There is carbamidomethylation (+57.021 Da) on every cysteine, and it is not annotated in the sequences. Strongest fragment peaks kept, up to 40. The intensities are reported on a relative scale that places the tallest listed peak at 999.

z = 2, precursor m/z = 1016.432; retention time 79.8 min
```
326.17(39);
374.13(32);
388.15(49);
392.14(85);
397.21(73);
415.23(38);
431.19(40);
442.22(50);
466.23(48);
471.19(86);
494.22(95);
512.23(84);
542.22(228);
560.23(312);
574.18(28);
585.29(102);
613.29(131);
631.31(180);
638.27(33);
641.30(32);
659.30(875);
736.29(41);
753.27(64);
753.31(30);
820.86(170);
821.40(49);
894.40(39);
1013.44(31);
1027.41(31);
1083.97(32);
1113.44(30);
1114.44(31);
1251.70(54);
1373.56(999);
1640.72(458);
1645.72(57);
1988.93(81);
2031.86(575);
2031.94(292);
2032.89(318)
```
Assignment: EDFPAVPYSSWDFNDDK 90%
Modifications: none
Chemical formula: C93H122N20O32
Explained intensity: 71%
Bond coverage: 7 of 16
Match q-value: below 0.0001
Measured neutral mass: 2030.849 Da
Stretches of unproven order: E1-D2, P4-A5, P7-Y8, S9-W11, F13-K17
Marked peaks: 374.13 [b3-H2O], 392.14 [b3], 431.19 [int. DFPA], 471.19 [b4-H2O], 542.22 [b5-H2O], 560.23 [b5], 631.31 [a6], 638.27 [y5], 641.30 [b6-H2O], 659.30 [b6], 736.29 [y6-NH3], 753.31 [y6], 820.86 [y14++], 894.40 [y15++], 1113.44 [y9], 1114.44 [y9 13C], 1373.56 [y11], 1640.72 [y14], 2031.86 [parent]

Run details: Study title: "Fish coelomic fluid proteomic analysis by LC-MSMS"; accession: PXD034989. The proteins had been digested by trypsin. The mass spectrometer was timsTOF Pro.